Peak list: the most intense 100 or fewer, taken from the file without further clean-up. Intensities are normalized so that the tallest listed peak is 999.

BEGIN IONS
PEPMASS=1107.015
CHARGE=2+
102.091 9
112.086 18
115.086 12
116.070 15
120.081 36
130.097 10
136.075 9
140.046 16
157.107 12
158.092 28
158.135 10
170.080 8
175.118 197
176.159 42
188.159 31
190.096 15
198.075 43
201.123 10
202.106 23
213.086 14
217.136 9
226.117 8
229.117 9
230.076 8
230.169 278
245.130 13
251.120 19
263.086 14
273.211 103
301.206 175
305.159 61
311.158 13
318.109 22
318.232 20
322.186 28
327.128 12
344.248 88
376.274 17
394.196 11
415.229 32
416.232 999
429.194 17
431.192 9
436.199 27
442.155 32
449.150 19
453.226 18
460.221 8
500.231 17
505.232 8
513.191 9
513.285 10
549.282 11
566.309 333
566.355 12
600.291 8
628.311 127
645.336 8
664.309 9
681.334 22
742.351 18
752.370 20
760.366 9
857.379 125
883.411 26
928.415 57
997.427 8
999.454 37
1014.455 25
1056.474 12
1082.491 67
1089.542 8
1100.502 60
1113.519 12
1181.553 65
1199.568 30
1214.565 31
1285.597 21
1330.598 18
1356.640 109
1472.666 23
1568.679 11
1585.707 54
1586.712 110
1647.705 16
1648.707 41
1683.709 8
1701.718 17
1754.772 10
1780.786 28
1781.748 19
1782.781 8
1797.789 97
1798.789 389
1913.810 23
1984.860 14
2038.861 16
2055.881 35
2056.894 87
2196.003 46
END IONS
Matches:
- [TMT6plex]-ADPDNDAATVMMADLMFR (secure, 99%)
Modified residues: a TMT 6/10/11-plex tag on the N-terminus | Calculated monoisotopic mass: 2212.0166 Da | Matched intensity: 72% | Backbone bonds with an ion: 17 of 17 | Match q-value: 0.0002 | From protein: Tetratricopeptide repeat domain 21B (NEMVEDRAFT_v1g80474, A7RGG0) | Position in protein: 939-956 | Species: Nematostella vectensis
Matched peaks: {"112.086": "imm. R-17", "120.081": "imm. F", "157.107": "y1-18", "158.092": "y1-17", "175.118": "y1", "201.123": "internal TV", "213.086": "internal DP", "217.136": "internal LM-28", "229.117": "internal DL", "230.076": "internal DN", "230.169": "intact tag", "245.130": "internal LM", "263.086": "internal MM", "273.211": "a1", "301.206": "b1", "305.159": "y2-17", "318.109": "internal MAD", "322.186": "y2", "327.128": "internal PDN", "416.232": "b2", "431.192": "internal MADL", "436.199": "y3-17", "442.155": "internal DPDN", "449.150": "internal MMAD", "453.226": "y3", "513.191": "internal PDNDA", "513.285": "b3", "549.282": "y4-17", "566.309": "y4", "628.311": "b4", "664.309": "y5-17", "681.334": "y5", "742.351": "b5", "752.370": "y6", "857.379": "b6", "883.411": "y7", "928.415": "b7", "997.427": "y8-17", "999.454": "b8", "1014.455": "y8", "1082.491": "b9-18", "1100.502": "b9", "1113.519": "y9", "1181.553": "b10-18", "1199.568": "b10", "1214.565": "y10", "1285.597": "y11", "1330.598": "b11", "1356.640": "y12", "1568.679": "y14-17", "1585.707": "y14", "1647.705": "b14", "1683.709": "y15-17", "1797.789": "y16"}

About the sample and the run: The sample was taken from Nematostella vectensis. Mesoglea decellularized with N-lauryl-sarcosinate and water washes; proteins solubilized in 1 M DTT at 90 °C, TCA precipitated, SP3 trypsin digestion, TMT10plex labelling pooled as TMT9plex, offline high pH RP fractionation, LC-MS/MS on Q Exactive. Experimental condition: material: decellularized mesoglea (extracellular matrix). Digestion: trypsin. Recorded on Q Exactive.